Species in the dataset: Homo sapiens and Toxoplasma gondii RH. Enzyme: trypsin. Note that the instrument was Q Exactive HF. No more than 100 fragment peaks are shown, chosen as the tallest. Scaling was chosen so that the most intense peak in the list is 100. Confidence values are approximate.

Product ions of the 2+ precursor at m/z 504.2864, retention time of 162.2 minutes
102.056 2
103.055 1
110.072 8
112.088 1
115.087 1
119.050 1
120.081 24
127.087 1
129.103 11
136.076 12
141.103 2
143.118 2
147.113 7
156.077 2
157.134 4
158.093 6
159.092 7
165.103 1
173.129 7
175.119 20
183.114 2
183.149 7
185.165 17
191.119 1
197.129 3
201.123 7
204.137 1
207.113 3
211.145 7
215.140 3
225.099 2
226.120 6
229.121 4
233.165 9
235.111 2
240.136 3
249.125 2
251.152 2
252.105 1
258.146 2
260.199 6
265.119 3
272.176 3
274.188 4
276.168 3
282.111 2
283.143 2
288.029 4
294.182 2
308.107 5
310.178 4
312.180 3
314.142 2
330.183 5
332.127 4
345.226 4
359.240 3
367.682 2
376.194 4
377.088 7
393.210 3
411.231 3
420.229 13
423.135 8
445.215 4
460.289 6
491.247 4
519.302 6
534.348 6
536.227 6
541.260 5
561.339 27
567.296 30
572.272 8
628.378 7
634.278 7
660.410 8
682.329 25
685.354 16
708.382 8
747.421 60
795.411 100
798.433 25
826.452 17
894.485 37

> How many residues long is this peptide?
It contains 8 residues.

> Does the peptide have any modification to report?
Yes, carbamidomethylation on C6.

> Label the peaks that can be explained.
120.081 [immonium F] | 129.103 [y1-H2O] | 147.113 [y1] | 185.165 [a2] | 260.199 [y2] | 420.229 [y3] | 423.135 [int(DFC[+57.0215])] | 567.296 [y4] | 682.329 [y5] | 795.411 [y6] | 894.485 [y7]

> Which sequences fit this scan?
IVIDFC[+57.0215]LK, probability 0.99

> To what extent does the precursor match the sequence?
By calculation the m/z is 504.2833, which means an error of +6.1 ppm.

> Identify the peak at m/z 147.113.
What appears at m/z 147.113 is y1, namely the last residue (K), charge 1+.

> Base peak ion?
m/z 795.411, ion y6, the last 6 residues (IDFCLK), charge 1+.